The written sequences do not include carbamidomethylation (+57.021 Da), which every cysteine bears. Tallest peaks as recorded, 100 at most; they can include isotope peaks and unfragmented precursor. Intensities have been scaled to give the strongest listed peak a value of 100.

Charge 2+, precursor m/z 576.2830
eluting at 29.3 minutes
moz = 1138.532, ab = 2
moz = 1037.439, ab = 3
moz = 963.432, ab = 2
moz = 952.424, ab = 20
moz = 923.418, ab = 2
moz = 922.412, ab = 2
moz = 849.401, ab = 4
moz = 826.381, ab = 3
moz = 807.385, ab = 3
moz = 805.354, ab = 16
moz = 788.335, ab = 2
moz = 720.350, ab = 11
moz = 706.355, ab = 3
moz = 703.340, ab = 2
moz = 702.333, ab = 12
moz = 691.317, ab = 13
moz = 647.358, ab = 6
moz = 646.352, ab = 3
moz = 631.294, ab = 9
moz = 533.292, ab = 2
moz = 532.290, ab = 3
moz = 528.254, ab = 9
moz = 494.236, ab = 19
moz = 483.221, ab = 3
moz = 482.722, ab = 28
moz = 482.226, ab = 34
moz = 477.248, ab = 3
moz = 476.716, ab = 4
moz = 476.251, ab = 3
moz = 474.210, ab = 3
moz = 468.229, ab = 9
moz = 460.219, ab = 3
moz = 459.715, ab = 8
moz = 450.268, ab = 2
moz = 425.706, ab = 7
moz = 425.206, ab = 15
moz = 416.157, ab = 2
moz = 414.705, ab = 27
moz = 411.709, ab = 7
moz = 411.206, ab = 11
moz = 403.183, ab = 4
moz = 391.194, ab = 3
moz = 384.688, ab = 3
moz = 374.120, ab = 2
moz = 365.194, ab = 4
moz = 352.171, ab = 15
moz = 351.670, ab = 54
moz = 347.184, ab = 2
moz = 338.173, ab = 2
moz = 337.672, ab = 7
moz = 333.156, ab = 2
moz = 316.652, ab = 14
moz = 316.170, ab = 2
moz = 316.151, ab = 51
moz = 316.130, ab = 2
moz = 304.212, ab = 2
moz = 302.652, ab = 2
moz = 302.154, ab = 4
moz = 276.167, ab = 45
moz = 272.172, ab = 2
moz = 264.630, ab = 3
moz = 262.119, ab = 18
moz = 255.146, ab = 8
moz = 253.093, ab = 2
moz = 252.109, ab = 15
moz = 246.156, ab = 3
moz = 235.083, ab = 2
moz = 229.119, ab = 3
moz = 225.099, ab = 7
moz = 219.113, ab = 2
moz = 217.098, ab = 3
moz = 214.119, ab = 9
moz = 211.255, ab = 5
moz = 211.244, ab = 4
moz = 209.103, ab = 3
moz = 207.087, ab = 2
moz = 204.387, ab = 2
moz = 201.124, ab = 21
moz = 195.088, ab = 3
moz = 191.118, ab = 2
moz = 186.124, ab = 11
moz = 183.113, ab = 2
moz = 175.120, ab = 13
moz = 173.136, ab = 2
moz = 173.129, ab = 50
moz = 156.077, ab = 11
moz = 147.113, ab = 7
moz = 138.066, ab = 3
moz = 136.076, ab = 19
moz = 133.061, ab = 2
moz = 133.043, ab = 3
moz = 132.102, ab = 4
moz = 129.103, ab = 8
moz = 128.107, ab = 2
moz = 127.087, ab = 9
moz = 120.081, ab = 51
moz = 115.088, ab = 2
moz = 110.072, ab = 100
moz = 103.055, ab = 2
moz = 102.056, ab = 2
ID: HNLEHAFNVA
Confidence: 98%
Elemental formula: C51H74N16O15
Precursor error: -0.4 ppm
Explained intensity: 48%
Bonds covered: 7 of 9
Protein: Spectrin beta chain, erythrocytic (SPTB, P11277)
Species: Homo sapiens
Neutral mass: 1150.551 Da
Stretches of unproven order: H1-N2, V9-A10
Fragment annotation:
- immonium E, 102.056
- immonium H, 110.072
- immonium F, 120.081
- int. NV-CO, 186.124
- int. AF-CO, 191.118
- int. HA, 209.103
- int. NV, 214.119
- int. AF, 219.113
- b2-NH3, 235.083
- b2, 252.109
- int. FN, 262.119
- b5^2, 316.151
- b5^2 isotope, 316.652
- int. AFN, 333.156
- b3-H2O, 347.184
- b6^2, 351.670
- b6^2 isotope, 352.171
- b3, 365.194
- b7^2, 425.206
- b7^2 isotope, 425.706
- b8^2, 482.226
- b4, 494.236
- b5, 631.294
- b6, 702.333
- b6 isotope, 703.340
- b7, 849.401

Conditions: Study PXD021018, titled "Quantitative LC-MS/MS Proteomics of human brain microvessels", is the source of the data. organism=Homo sapiens. Label-free quantitative proteomics of microvessels isolated from human brain samples to measure drug-metabolizing enzymes, transporters and other proteins for use in physiologically based pharmacokinetic models. The samples are individual donor brains. Sample details: material: brain microvessels; extract: tryptic peptides (FASP). The digestion used trypsin. Recorded with HCD fragmentation (instrument: Q Exactive HF).